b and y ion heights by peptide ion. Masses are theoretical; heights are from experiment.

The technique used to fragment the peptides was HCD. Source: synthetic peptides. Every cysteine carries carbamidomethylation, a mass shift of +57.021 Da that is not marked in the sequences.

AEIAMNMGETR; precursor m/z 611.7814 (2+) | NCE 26
m/z: 175.119 | height: 3 | ann: y(1);
m/z: 201.087 | height: 60 | ann: b(2);
m/z: 276.167 | height: 10 | ann: y(2);
m/z: 314.171 | height: 37 | ann: b(3);
m/z: 385.208 | height: 22 | ann: b(4);
m/z: 405.209 | height: 3 | ann: y(3);
m/z: 419.681 | height: 5 | ann: y(7)^2+;
m/z: 455.199 | height: 2 | ann: y(8)^2+;
m/z: 462.231 | height: 30 | ann: y(4);
m/z: 511.742 | height: 20 | ann: y(9)^2+;
m/z: 516.249 | height: 5 | ann: b(5);
m/z: 576.263 | height: 1 | ann: y(10)^2+;
m/z: 593.271 | height: 20 | ann: y(5);
m/z: 630.292 | height: 2 | ann: b(6);
m/z: 707.314 | height: 57 | ann: y(6);
m/z: 761.332 | height: 3 | ann: b(7);
m/z: 838.355 | height: 72 | ann: y(7);
m/z: 909.392 | height: 100 | ann: y(8);
m/z: 1022.476 | height: 32 | ann: y(9)

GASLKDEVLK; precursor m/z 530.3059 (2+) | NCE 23
m/z: 129.066 | height: 8 | ann: b(2);
m/z: 147.113 | height: 54 | ann: y(1);
m/z: 216.098 | height: 19 | ann: b(3);
m/z: 260.197 | height: 27 | ann: y(2);
m/z: 329.182 | height: 8 | ann: b(4);
m/z: 359.265 | height: 12 | ann: y(3);
m/z: 366.219 | height: 3 | ann: y(6)^2+;
m/z: 400.711 | height: 1 | ann: b(8)^2+;
m/z: 422.761 | height: 13 | ann: y(7)^2+;
m/z: 457.277 | height: 8 | ann: b(5);
m/z: 466.277 | height: 100 | ann: y(8)^2+;
m/z: 488.308 | height: 20 | ann: y(4);
m/z: 501.795 | height: 14 | ann: y(9)^2+;
m/z: 572.304 | height: 20 | ann: b(6);
m/z: 603.335 | height: 25 | ann: y(5);
m/z: 701.346 | height: 13 | ann: b(7);
m/z: 731.430 | height: 34 | ann: y(6);
m/z: 800.415 | height: 29 | ann: b(8);
m/z: 844.514 | height: 10 | ann: y(7);
m/z: 913.499 | height: 36 | ann: b(9);
m/z: 931.546 | height: 14 | ann: y(8)

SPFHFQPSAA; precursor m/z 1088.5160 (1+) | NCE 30
m/z: 185.092 | height: 3 | ann: b(2);
m/z: 345.177 | height: 15 | ann: y(4);
m/z: 469.219 | height: 53 | ann: b(4);
m/z: 473.235 | height: 7 | ann: y(5);
m/z: 616.288 | height: 62 | ann: b(5);
m/z: 744.346 | height: 100 | ann: b(6);
m/z: 757.363 | height: 19 | ann: y(7);
m/z: 841.399 | height: 4 | ann: b(7);
m/z: 904.431 | height: 6 | ann: y(8);
m/z: 928.431 | height: 4 | ann: b(8);
m/z: 999.468 | height: 8 | ann: b(9);
m/z: 1001.484 | height: 4 | ann: y(9)

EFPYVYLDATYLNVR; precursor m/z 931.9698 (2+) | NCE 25
m/z: 175.119 | height: 3 | ann: y(1);
m/z: 274.187 | height: 3 | ann: y(2);
m/z: 277.118 | height: 7 | ann: b(2);
m/z: 374.171 | height: 3 | ann: b(3);
m/z: 388.230 | height: 7 | ann: y(3);
m/z: 501.314 | height: 7 | ann: y(4);
m/z: 537.234 | height: 6 | ann: b(4);
m/z: 636.303 | height: 18 | ann: b(5);
m/z: 664.378 | height: 10 | ann: y(5);
m/z: 765.425 | height: 10 | ann: y(6);
m/z: 793.914 | height: 100 | ann: y(13)^2+;
m/z: 799.366 | height: 7 | ann: b(6);
m/z: 836.462 | height: 12 | ann: y(7);
m/z: 867.448 | height: 4 | ann: y(14)^2+;
m/z: 912.450 | height: 5 | ann: b(7);
m/z: 951.489 | height: 28 | ann: y(8);
m/z: 1027.477 | height: 1 | ann: b(8);
m/z: 1064.573 | height: 24 | ann: y(9);
m/z: 1098.514 | height: 2 | ann: b(9);
m/z: 1199.562 | height: 2 | ann: b(10);
m/z: 1227.637 | height: 51 | ann: y(10);
m/z: 1326.705 | height: 11 | ann: y(11);
m/z: 1489.769 | height: 3 | ann: y(12);
m/z: 1586.821 | height: 5 | ann: y(13)

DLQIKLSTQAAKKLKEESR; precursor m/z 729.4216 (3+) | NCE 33
m/z: 175.119 | height: 17 | ann: y(1);
m/z: 229.118 | height: 36 | ann: b(2);
m/z: 262.151 | height: 34 | ann: y(2);
m/z: 357.177 | height: 68 | ann: b(3);
m/z: 391.194 | height: 11 | ann: y(3);
m/z: 445.259 | height: 11 | ann: y(7)^2+;
m/z: 470.261 | height: 15 | ann: b(4);
m/z: 509.306 | height: 11 | ann: y(8)^2+;
m/z: 520.236 | height: 11 | ann: y(4);
m/z: 544.825 | height: 6 | ann: y(9)^2+;
m/z: 580.343 | height: 9 | ann: y(10)^2+;
m/z: 644.373 | height: 4 | ann: y(11)^2+;
m/z: 648.331 | height: 28 | ann: y(5);
m/z: 694.896 | height: 11 | ann: y(12)^2+;
m/z: 713.425 | height: 9 | ann: b(13)^2+;
m/z: 738.412 | height: 55 | ann: y(13)^2+;
m/z: 761.415 | height: 45 | ann: y(6);
m/z: 769.967 | height: 6 | ann: b(14)^2+;
m/z: 794.954 | height: 77 | ann: y(14)^2+;
m/z: 859.002 | height: 100 | ann: y(15)^2+;
m/z: 889.510 | height: 38 | ann: y(7);
m/z: 915.544 | height: 55 | ann: y(16)^2+;
m/z: 963.057 | height: 4 | ann: b(17)^2+;
m/z: 979.573 | height: 15 | ann: y(17)^2+;
m/z: 1017.605 | height: 15 | ann: y(8);
m/z: 1088.642 | height: 9 | ann: y(9);
m/z: 1159.679 | height: 6 | ann: y(10);
m/z: 1287.738 | height: 2 | ann: y(11)

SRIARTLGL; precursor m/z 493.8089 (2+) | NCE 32
m/z: 132.102 | height: 38 | ann: y(1);
m/z: 189.123 | height: 56 | ann: y(2);
m/z: 244.140 | height: 20 | ann: b(2);
m/z: 292.685 | height: 19 | ann: b(5)^2+;
m/z: 302.207 | height: 3 | ann: y(3);
m/z: 343.209 | height: 15 | ann: b(6)^2+;
m/z: 357.224 | height: 5 | ann: b(3);
m/z: 399.751 | height: 9 | ann: b(7)^2+;
m/z: 403.255 | height: 2 | ann: y(4);
m/z: 428.262 | height: 27 | ann: b(4);
m/z: 450.293 | height: 9 | ann: y(8)^2+;
m/z: 559.356 | height: 11 | ann: y(5);
m/z: 630.393 | height: 64 | ann: y(6);
m/z: 743.477 | height: 100 | ann: y(7)

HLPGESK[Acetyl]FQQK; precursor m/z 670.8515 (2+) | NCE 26
m/z: 147.113 | height: 1 | ann: y(1);
m/z: 251.150 | height: 70 | ann: b(2);
m/z: 545.780 | height: 9 | ann: y(9)^2+;
m/z: 550.298 | height: 1 | ann: y(4);
m/z: 602.322 | height: 6 | ann: y(10)^2+;
m/z: 791.405 | height: 1 | ann: b(7);
m/z: 807.436 | height: 2 | ann: y(6);
m/z: 993.500 | height: 2 | ann: y(8);
m/z: 1066.532 | height: 2 | ann: b(9);
m/z: 1090.553 | height: 100 | ann: y(9);
m/z: 1194.590 | height: 1 | ann: b(10);
m/z: 1203.637 | height: 2 | ann: y(10)

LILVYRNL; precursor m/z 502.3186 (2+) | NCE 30
m/z: 227.175 | height: 36 | ann: b(2);
m/z: 340.259 | height: 8 | ann: b(3);
m/z: 389.235 | height: 2 | ann: y(6)^2+;
m/z: 402.246 | height: 3 | ann: y(3);
m/z: 565.309 | height: 31 | ann: y(4);
m/z: 664.378 | height: 38 | ann: y(5);
m/z: 777.462 | height: 100 | ann: y(6);
m/z: 890.546 | height: 6 | ann: y(7)

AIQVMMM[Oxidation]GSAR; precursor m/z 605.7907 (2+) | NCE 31
m/z: 175.119 | height: 19 | ann: y(1);
m/z: 185.128 | height: 37 | ann: b(2);
m/z: 246.156 | height: 7 | ann: y(2);
m/z: 313.187 | height: 83 | ann: b(3);
m/z: 333.188 | height: 8 | ann: y(3);
m/z: 334.646 | height: 7 | ann: y(6)^2+;
m/z: 390.210 | height: 29 | ann: y(4);
m/z: 400.167 | height: 12 | ann: y(7)^2+;
m/z: 412.255 | height: 20 | ann: b(4);
m/z: 513.730 | height: 6 | ann: y(9)^2+;
m/z: 537.245 | height: 31 | ann: y(5);
m/z: 543.296 | height: 3 | ann: b(5);
m/z: 570.272 | height: 2 | ann: y(10)^2+;
m/z: 668.285 | height: 54 | ann: y(6);
m/z: 674.336 | height: 2 | ann: b(6);
m/z: 799.326 | height: 100 | ann: y(7);
m/z: 898.394 | height: 69 | ann: y(8);
m/z: 1026.453 | height: 37 | ann: y(9)

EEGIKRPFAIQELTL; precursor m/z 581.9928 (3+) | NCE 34
m/z: 132.102 | height: 80 | ann: y(1);
m/z: 233.150 | height: 100 | ann: y(2);
m/z: 259.092 | height: 13 | ann: b(2);
m/z: 316.114 | height: 15 | ann: b(3);
m/z: 346.234 | height: 1 | ann: y(3);
m/z: 357.201 | height: 1 | ann: b(6)^2+;
m/z: 429.198 | height: 5 | ann: b(4);
m/z: 514.780 | height: 10 | ann: b(9)^2+;
m/z: 571.322 | height: 28 | ann: b(10)^2+;
m/z: 635.351 | height: 45 | ann: b(11)^2+;
m/z: 699.872 | height: 84 | ann: b(12)^2+;
m/z: 713.394 | height: 10 | ann: b(6);
m/z: 756.414 | height: 14 | ann: b(13)^2+;
m/z: 806.938 | height: 3 | ann: b(14)^2+;
m/z: 957.515 | height: 5 | ann: b(8);
m/z: 1028.552 | height: 12 | ann: b(9);
m/z: 1141.636 | height: 22 | ann: b(10);
m/z: 1269.695 | height: 7 | ann: b(11);
m/z: 1398.738 | height: 9 | ann: b(12)

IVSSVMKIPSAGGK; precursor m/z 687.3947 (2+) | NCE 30
m/z: 147.113 | height: 29 | ann: y(1);
m/z: 204.134 | height: 8 | ann: y(2);
m/z: 213.160 | height: 41 | ann: b(2);
m/z: 261.156 | height: 13 | ann: y(3);
m/z: 300.192 | height: 11 | ann: b(3);
m/z: 332.193 | height: 6 | ann: y(4);
m/z: 373.217 | height: 2 | ann: b(7)^2+;
m/z: 387.224 | height: 9 | ann: b(4);
m/z: 419.225 | height: 4 | ann: y(5);
m/z: 444.752 | height: 5 | ann: y(9)^2+;
m/z: 486.292 | height: 5 | ann: b(5);
m/z: 494.286 | height: 7 | ann: y(10)^2+;
m/z: 516.278 | height: 100 | ann: y(6);
m/z: 537.802 | height: 15 | ann: y(11)^2+;
m/z: 557.320 | height: 2 | ann: b(11)^2+;
m/z: 581.318 | height: 84 | ann: y(12)^2+;
m/z: 629.362 | height: 29 | ann: y(7);
m/z: 630.853 | height: 34 | ann: y(13)^2+;
m/z: 745.428 | height: 7 | ann: b(7);
m/z: 757.457 | height: 28 | ann: y(8);
m/z: 858.512 | height: 13 | ann: b(8);
m/z: 888.497 | height: 58 | ann: y(9);
m/z: 987.566 | height: 14 | ann: y(10);
m/z: 1074.598 | height: 13 | ann: y(11);
m/z: 1161.630 | height: 54 | ann: y(12);
m/z: 1227.677 | height: 3 | ann: b(13);
m/z: 1260.698 | height: 3 | ann: y(13)

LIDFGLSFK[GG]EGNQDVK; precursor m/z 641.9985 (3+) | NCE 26
m/z: 147.113 | height: 5 | ann: y(1);
m/z: 227.175 | height: 22 | ann: b(2);
m/z: 246.181 | height: 8 | ann: y(2);
m/z: 342.202 | height: 9 | ann: b(3);
m/z: 361.208 | height: 3 | ann: y(3);
m/z: 489.271 | height: 2 | ann: b(4);
m/z: 516.259 | height: 3 | ann: y(8)^2+;
m/z: 546.292 | height: 3 | ann: b(5);
m/z: 568.311 | height: 1 | ann: b(9)^2+;
m/z: 589.794 | height: 4 | ann: y(9)^2+;
m/z: 603.310 | height: 2 | ann: y(5);
m/z: 632.832 | height: 2 | ann: b(10)^2+;
m/z: 633.310 | height: 13 | ann: y(10)^2+;
m/z: 660.331 | height: 12 | ann: y(6);
m/z: 661.343 | height: 4 | ann: b(11)^2+;
m/z: 689.852 | height: 4 | ann: y(11)^2+;
m/z: 718.362 | height: 18 | ann: y(12)^2+;
m/z: 746.408 | height: 1 | ann: b(7);
m/z: 789.374 | height: 15 | ann: y(7);
m/z: 791.897 | height: 18 | ann: y(13)^2+;
m/z: 839.907 | height: 1 | ann: b(14)^2+;
m/z: 849.410 | height: 100 | ann: y(14)^2+;
m/z: 905.952 | height: 15 | ann: y(15)^2+;
m/z: 1031.512 | height: 7 | ann: y(8);
m/z: 1178.580 | height: 5 | ann: y(9);
m/z: 1265.612 | height: 9 | ann: y(10)

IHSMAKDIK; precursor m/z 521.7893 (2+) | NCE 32
m/z: 147.113 | height: 42 | ann: y(1);
m/z: 251.150 | height: 88 | ann: b(2);
m/z: 260.197 | height: 71 | ann: y(2);
m/z: 338.182 | height: 12 | ann: b(3);
m/z: 375.224 | height: 11 | ann: y(3);
m/z: 392.195 | height: 4 | ann: b(7)^2+;
m/z: 448.737 | height: 2 | ann: b(8)^2+;
m/z: 465.247 | height: 84 | ann: y(8)^2+;
m/z: 540.260 | height: 7 | ann: b(5);
m/z: 574.356 | height: 9 | ann: y(5);
m/z: 668.355 | height: 4 | ann: b(6);
m/z: 705.396 | height: 13 | ann: y(6);
m/z: 783.382 | height: 25 | ann: b(7);
m/z: 792.428 | height: 100 | ann: y(7);
m/z: 896.466 | height: 7 | ann: b(8);
m/z: 929.487 | height: 6 | ann: y(8)